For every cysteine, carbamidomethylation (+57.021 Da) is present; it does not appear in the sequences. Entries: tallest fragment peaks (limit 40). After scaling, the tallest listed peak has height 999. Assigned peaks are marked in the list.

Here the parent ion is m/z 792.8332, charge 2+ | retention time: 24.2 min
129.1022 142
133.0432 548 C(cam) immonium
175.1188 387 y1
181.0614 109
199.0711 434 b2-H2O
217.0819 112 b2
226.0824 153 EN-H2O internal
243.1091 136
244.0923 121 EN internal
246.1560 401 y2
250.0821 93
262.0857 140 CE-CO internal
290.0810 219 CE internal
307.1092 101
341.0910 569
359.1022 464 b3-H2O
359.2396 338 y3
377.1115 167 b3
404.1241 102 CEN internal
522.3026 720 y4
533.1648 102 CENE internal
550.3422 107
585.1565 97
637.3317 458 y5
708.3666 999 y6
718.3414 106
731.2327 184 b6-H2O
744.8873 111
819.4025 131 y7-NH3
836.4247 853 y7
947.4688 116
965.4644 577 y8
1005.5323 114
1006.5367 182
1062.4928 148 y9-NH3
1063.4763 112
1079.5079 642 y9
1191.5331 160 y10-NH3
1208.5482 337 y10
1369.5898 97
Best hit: ESCENEQADYLAR (99%)
Modifications: only the fixed ones | Elemental formula: C63H97N19O27S | Theoretical neutral mass: 1583.6522 Da | Share of listed intensity explained: 80% | Precursor neutral mass: 1583.652 Da

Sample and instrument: Digestion enzyme: trypsin. The fragments were produced by HCD.